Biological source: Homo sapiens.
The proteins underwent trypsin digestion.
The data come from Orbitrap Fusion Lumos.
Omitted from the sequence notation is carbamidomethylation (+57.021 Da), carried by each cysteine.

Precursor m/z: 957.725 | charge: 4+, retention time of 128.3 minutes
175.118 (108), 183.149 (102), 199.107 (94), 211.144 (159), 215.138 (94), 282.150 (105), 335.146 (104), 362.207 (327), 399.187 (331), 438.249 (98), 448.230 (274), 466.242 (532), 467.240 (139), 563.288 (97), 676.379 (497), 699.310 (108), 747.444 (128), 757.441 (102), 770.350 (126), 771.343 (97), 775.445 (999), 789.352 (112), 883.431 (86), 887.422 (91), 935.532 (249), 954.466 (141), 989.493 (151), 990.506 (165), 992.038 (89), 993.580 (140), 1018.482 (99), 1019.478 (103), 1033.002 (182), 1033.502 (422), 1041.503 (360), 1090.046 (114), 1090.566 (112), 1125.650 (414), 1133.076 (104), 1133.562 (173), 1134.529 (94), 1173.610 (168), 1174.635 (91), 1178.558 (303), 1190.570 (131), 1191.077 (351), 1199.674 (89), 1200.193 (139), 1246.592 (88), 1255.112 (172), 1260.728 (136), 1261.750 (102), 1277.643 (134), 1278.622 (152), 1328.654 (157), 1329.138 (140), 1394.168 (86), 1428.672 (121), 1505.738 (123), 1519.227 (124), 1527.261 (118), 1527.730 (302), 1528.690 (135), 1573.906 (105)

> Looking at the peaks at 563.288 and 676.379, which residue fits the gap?
The match is leucine or isoleucine (L/I): gap 113.091, residue mass 113.084.

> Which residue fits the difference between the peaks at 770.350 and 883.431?
The spacing of 113.081 matches leucine or isoleucine (L/I), whose residue mass is 113.084.

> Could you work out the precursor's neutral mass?
The neutral mass is 3826.871 Da, from (m/z − 1.00728) × 4.

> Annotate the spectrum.
175.118 [y1]; 183.149 [internal-IP-CO]; 199.107 [internal-PT]; 211.144 [internal-IP]; 215.138 [internal-TI]; 282.150 [b6++]; 335.146 [b4-H2O]; 399.187 [internal-PTAE]; 448.230 [b5-H2O]; 466.242 [b5]; 563.288 [b6]; 676.379 [b7]; 699.310 [y5]; 747.444 [a8]; 757.441 [b8-H2O]; 770.350 [y6]; 775.445 [b8]; 883.431 [y7]; 954.466 [y8]; 989.493 [y18++]; 1018.482 [y28+++]; 1033.002 [y19++]; 1033.502 [b21++]; 1041.503 [y9]; 1133.076 [y21++]; 1173.610 [b12]; 1178.558 [y10]; 1190.570 [y22++]; 1191.077 [y22++ 13C]; 1277.643 [y11]; 1505.738 [y13]

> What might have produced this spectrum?
HGGTIPIVPTAEFQDSISGASEKDIVHSALAYTMER - 99%

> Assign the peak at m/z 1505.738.
m/z 1505.738 is assigned as y13, that is, the last 13 residues (DIVHSALAYTMER), charge 1+.